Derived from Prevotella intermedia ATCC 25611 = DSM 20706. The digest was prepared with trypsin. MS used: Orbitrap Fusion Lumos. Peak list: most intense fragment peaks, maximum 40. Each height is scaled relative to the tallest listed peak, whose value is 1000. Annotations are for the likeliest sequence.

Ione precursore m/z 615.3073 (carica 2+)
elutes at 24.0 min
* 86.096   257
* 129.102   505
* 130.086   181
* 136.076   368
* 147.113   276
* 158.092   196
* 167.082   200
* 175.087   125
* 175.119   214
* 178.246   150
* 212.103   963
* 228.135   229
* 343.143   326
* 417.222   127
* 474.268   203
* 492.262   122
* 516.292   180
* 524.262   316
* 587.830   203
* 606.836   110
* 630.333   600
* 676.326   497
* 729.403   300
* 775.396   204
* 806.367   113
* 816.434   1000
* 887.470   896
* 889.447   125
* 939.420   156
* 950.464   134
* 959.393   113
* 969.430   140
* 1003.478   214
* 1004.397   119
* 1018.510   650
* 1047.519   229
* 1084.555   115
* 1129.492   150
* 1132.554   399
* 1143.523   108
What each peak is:
158.092 y1-17
175.119 y1
212.103 b2
228.135 internal VQ
343.143 b3
417.222 y3
516.292 y4
630.333 y5
729.403 y6
816.434 y7
887.470 y8
1018.510 y9
1132.554 y10
Peptide call: PNMASVNVQNR 99%
PTMs: none | Molecular formula: C49H84N18O17S | Calculated mass: 1228.5983 Da | Intensity explained: 53% | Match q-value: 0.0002 | Termini: one end was not made by the enzyme